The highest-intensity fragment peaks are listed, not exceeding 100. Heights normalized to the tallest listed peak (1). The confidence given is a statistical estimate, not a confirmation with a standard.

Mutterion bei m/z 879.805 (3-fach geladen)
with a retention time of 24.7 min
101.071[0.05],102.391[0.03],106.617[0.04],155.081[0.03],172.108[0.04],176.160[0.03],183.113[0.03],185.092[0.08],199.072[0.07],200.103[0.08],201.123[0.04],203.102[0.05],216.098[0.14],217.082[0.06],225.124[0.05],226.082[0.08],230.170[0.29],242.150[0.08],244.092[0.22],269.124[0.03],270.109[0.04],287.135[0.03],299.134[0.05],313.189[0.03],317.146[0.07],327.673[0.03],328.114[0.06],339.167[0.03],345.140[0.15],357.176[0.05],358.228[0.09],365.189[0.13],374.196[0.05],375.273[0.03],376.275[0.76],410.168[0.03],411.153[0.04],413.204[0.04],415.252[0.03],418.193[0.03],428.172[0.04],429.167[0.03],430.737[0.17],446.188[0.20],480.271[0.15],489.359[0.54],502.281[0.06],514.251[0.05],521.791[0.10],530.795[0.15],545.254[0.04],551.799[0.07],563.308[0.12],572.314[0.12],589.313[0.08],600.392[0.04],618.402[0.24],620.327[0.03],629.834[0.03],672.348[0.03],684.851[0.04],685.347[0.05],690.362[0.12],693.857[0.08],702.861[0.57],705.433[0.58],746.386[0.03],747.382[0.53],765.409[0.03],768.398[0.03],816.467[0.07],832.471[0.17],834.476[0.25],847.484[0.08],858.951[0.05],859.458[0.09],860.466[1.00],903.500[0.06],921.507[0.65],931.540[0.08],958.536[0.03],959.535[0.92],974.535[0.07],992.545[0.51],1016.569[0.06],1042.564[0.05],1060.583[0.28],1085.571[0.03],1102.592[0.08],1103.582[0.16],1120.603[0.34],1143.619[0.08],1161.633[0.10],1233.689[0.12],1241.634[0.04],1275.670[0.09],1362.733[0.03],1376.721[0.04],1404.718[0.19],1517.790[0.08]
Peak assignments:
ion	m/z
y1 +K(tmt)	376.275
y2 +L	489.359
y3 +E	618.402
y4 +S	705.433
y5 +E	834.476
y6 +S	921.507
y7 +A	992.545
y8 +Q	1120.603
y9 +I	1233.689
y10 +E	1362.733
b1 +(tmt)-Q	358.228
b2 +G	415.252
b3 +S	502.281
b4 +S	589.313
b5 +T	690.362
b6 +G	747.382
b7 +L	860.466
b8 +V	959.535
b9 +T	1060.583
b10 +T	1161.633
b11 +N	1275.670
b12 +E	1404.718
b13 +I	1517.790
y3-H2O	600.392
y5-H2O	816.467
y6-H2O	903.500
y8-H2O	1102.592
y8-NH3	1103.582
y8-H2O++	551.799
b5-H2O	672.348
b9-H2O	1042.564
b10-H2O	1143.619
a7	832.471
a8	931.540
a12	1376.721
internal-QA-CO	172.108
internal-VT-H2O	183.113
internal-TT-H2O	185.092
internal-SE-H2O	199.072
internal-QA	200.103
internal-VT	201.123
internal-TT	203.102
internal-TN	216.098
internal-SE	217.082
internal-NE-H2O	226.082
internal-IQ	242.150
internal-NE	244.092
internal-QAS-H2O	269.124
internal-QAS	287.135
internal-TTN-H2O	299.134
internal-IQA	313.189
internal-TTN	317.146
internal-NEI-H2O	339.167
internal-TNE	345.140
internal-NEI	357.176
internal-TTNE	446.188
imm. Q	101.071
tag ion	230.170
Sequence: (tmt)-QGSSTGLVTTNEIQASESELK(tmt) (prob. 0.99)
Modifications: a TMT 6/10/11-plex tag on the N-terminus and a TMT 6/10/11-plex tag on K21; Chemical formula: C105[13C]8H191N27[15N]2O42; Calculated mass: 2636.3910 Da; Intensity explained: 78%; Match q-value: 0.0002; Observed mass: 2636.393 Da; Residues whose order the peaks leave open: none

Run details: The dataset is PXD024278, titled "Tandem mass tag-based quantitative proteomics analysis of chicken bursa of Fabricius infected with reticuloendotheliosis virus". Organism: Gallus gallus. Sample details: strain: specific-pathogen-free chicken; material: bursa of Fabricius; fraction: 5. Proteolytic enzyme: trypsin. MS instrument: Q Exactive Plus | fragmentation: HCD.